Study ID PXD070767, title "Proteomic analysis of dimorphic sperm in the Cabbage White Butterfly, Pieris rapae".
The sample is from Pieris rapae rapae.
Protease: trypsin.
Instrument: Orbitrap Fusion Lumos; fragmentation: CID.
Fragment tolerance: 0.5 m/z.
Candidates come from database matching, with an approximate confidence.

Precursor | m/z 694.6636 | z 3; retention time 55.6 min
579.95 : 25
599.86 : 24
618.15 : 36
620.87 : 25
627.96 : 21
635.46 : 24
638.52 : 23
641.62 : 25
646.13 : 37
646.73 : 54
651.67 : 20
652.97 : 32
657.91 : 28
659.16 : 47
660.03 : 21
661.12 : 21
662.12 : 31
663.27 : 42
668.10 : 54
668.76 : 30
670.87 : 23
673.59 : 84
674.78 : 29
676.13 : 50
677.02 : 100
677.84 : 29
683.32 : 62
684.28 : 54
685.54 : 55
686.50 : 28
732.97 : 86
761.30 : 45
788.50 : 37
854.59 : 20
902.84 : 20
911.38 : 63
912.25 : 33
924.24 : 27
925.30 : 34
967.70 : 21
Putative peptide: M(+15.99)LNDQPSKNNYDLSDIAK
Estimated probability: 90%
Molecular formula: C87H140N24O33S | Theoretical neutral mass: 2080.9735 Da | Cleavages seen: 6 of 17 | Protein: Uncharacterized protein (A0A220K8I3) | Position in protein: 100-117 | Neutral mass: 2080.969 Da | Residues the ladder does not order: M1-L2, D4-Q5, P6-N10, L13-K18
Assigned peaks:
- 579.95: b10++
- 618.15: b5+
- 646.13: y6+
- 732.97: y13++
- 761.30: y7+
- 854.59: y15++
- 911.38: y16++
- 924.24: y8+